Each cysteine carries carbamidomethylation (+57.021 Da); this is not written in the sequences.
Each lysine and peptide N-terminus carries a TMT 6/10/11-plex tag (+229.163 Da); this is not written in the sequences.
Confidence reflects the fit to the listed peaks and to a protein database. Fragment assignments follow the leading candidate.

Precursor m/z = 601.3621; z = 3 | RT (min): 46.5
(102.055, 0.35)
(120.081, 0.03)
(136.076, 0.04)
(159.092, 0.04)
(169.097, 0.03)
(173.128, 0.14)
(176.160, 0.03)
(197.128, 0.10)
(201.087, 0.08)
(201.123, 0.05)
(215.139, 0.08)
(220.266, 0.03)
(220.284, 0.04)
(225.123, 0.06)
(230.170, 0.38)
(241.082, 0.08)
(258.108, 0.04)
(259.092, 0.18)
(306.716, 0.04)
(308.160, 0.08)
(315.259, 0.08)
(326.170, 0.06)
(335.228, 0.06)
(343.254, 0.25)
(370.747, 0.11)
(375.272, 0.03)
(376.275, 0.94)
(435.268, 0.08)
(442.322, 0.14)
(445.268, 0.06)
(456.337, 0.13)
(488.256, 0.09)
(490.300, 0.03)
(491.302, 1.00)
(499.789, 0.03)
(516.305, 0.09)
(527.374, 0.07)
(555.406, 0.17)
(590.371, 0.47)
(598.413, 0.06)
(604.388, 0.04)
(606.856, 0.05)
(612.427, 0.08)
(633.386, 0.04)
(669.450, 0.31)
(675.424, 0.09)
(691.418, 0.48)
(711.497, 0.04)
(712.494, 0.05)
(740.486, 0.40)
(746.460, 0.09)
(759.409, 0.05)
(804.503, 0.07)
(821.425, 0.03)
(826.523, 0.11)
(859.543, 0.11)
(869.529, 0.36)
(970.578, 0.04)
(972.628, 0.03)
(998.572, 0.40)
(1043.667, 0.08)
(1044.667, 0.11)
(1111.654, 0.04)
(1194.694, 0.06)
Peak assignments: 376.275 = y1 +K, 491.302 = y2 +D, 590.371 = y3 +V, 691.418 = y4 +T, 804.503 = y5 +L, 343.254 = b1 +L, 442.322 = b2 +V, 555.406 = b3 +I, 612.427 = b4 +G, 669.450 = b5 +G, 740.486 = b6 +A, 869.529 = b7 +E, 998.572 = b8 +E, 1111.654 = b9 +L, 1194.694 = b10-H2O, 315.259 = a1, 712.494 = a6, 970.578 = a8, 173.128 = int(TV-CO), 197.128 = int(LT-H2O), 201.087 = int(AE), 201.123 = int(TV), 215.139 = int(LT), 241.082 = int(EE-H2O), 258.108 = int(GAE), 259.092 = int(EE), 102.055 = immonium E, 230.170 = tag ion
Candidate peptides:
* LVIGGAEELTVDK: 99%
Modifications: only the fixed ones | Error: +2.3 ppm | Protein: Transcriptional regulator MraZ (mraZ, A0A6P1ZMY5) | Location: 76-88 | Order not fixed by the main ion series: none
Probably co-isolated: LLAALDK (2+, m/z 601.40): 456.337 = b2, 527.374 = b3, 598.413 = b4, 604.388 = y3, 675.424 = y4, 711.497 = b5, 746.460 = y5, 826.523 = b6, 859.543 = y6

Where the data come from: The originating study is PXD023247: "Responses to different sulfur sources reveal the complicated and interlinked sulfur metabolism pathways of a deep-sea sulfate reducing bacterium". Sample: Oceanidesulfovibrio marinus. Conditions of this sample: run type: fraction series; strain: CS1; material: cells. The enzyme used for digestion was trypsin. The instrument was Q Exactive Plus, and the fragmentation method was HCD.